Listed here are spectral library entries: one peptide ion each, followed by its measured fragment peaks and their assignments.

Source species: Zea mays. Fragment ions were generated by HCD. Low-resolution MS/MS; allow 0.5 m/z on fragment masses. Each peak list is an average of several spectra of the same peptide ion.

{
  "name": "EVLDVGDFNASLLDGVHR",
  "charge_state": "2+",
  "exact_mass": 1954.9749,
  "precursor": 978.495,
  "x": [129.31, 136.00, 175.13, 187.17, 201.25, 229.16, 288.30, 312.26, 324.23, 387.33, 393.34, 439.30, 440.38, 468.32, 469.42, 510.40, 538.40, 583.37, 584.46, 696.53, 697.50, 809.59, 810.50, 861.59, 896.58, 897.58, 967.64, 968.64, 969.72, 974.66, 1045.66, 1081.68, 1082.74, 1144.76, 1228.83, 1229.74, 1257.74, 1400.82, 1401.82, 1402.73],
  "abundance": [25, 29, 47, 23, 18, 50, 35, 33, 34, 19, 26, 97, 25, 100, 30, 31, 36, 53, 22, 46, 18, 26, 20, 21, 48, 34, 47, 26, 23, 26, 47, 47, 26, 38, 37, 31, 28, 78, 55, 20],
  "label": ["", "", "y1+", "", "a2+", "b2+", "", "y2+", "b3-H2O+", "", "y3-H2O+", "b4-H2O+", "b4-H2O+ 13C", "y4+", "y4+ 13C", "", "b5-H2O+", "y5+", "y5+ 13C", "y6+", "y6+ 13C", "y7+", "", "", "y8+", "y8+ 13C", "y9+", "y9+ 13C", "", "", "", "y10+", "y10+ 13C", "", "y11+", "y11+ 13C", "", "y13+", "y13+ 13C", ""]
}
Posterior probability: 99%

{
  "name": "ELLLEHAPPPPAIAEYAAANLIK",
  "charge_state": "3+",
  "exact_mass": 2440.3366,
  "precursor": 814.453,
  "x": [213.20, 215.18, 266.19, 299.18, 341.30, 444.41, 451.28, 487.36, 500.99, 540.57, 549.57, 558.46, 559.42, 573.44, 629.47, 633.62, 690.57, 700.55, 701.50, 717.48, 725.68, 788.51, 789.71, 804.52, 806.55, 807.55, 863.60, 864.60, 885.56, 887.53, 903.57, 904.59, 992.66, 1000.66, 1001.67, 1063.67, 1247.82, 1265.75, 1266.74, 1344.87],
  "abundance": [12, 16, 28, 15, 12, 20, 16, 31, 75, 14, 100, 37, 16, 16, 61, 91, 22, 73, 24, 16, 21, 40, 24, 13, 71, 29, 81, 31, 18, 25, 31, 15, 62, 24, 12, 66, 18, 59, 36, 27],
  "label": ["", "a2+", "", "", "", "", "", "y4+", "b9++", "b10-H2O++ or y5-H2O+", "b10++", "y5+", "y5+ 13C", "", "y6+", "b12++", "", "y7+", "y7+ 13C", "b6-H2O+", "b14++", "b7-H2O+", "b7-H2O+ 13C", "", "b7+", "b7+ 13C", "y8+", "y8+ 13C", "b8-H2O+", "", "b8+", "b8+ 13C", "y9+", "b9+", "b9+ 13C", "y10+", "y12+", "b12+", "b12+ 13C", "y13+"]
}
Posterior probability: 99%

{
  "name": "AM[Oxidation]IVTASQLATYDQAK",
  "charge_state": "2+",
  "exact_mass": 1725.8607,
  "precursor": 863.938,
  "x": [129.32, 135.99, 138.15, 147.18, 185.18, 186.23, 202.10, 219.12, 328.27, 332.25, 333.24, 346.32, 431.32, 461.36, 472.27, 478.27, 489.28, 501.35, 603.45, 624.47, 664.50, 665.45, 675.52, 700.70, 725.46, 778.38, 796.55, 797.57, 800.50, 815.68, 854.86, 855.65, 909.60, 987.20, 1124.67, 1125.77, 1195.63, 1296.70, 1297.78, 1395.83],
  "abundance": [30, 21, 69, 22, 15, 17, 34, 100, 15, 77, 17, 17, 18, 19, 18, 16, 16, 22, 18, 18, 20, 21, 16, 19, 36, 16, 50, 23, 15, 15, 22, 16, 25, 14, 47, 15, 43, 59, 33, 22],
  "label": ["", "", "", "y1+", "", "", "", "b2+", "y3-H2O+", "b3+", "", "y3+", "b4+", "y4+", "", "", "", "", "b6+", "y5+", "", "", "", "", "y6+", "y7-H2O+", "y7+", "y7+ 13C", "b8-H2O+", "", "precursor-H2O++", "", "y8+", "", "y10+", "y10+ 13C", "y11+", "y12+", "y12+ 13C", "y13+"]
}
Posterior probability: 99%